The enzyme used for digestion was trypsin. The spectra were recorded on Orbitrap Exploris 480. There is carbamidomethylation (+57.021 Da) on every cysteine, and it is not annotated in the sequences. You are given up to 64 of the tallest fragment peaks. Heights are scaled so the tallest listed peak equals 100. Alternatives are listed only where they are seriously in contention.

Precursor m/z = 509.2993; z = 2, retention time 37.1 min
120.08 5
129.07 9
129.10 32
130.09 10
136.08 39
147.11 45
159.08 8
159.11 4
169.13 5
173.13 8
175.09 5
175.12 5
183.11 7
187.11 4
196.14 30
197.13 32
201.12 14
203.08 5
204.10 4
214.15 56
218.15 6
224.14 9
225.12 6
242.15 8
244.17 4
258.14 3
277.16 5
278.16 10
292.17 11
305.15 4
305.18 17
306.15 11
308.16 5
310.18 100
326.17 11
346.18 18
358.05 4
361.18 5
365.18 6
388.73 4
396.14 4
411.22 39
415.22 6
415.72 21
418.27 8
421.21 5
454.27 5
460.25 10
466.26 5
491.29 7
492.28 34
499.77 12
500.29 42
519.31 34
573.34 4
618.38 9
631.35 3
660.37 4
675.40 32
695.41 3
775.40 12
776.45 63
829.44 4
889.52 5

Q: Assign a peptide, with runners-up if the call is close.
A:
  QITGVTLSAK [near certain]

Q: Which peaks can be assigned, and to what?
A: y8 776.45, a2 214.15, y1 147.11, precursor-H2O^2 500.29, y5 519.31, y1-H2O 129.10, y7 675.40, y3 305.18, y2-NH3 201.12, b3-NH3 326.17, y1-NH3 130.09, b2-H2O 224.14, y6 618.38, y4 418.27, internal TG 159.08, b2 242.15, y2 218.15, b2-NH3 225.12, y8^2 388.73, b7-H2O 695.41, internal TGV 258.14

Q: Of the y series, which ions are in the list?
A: y1, y2, y3, y4, y5, y6, y7 and y8.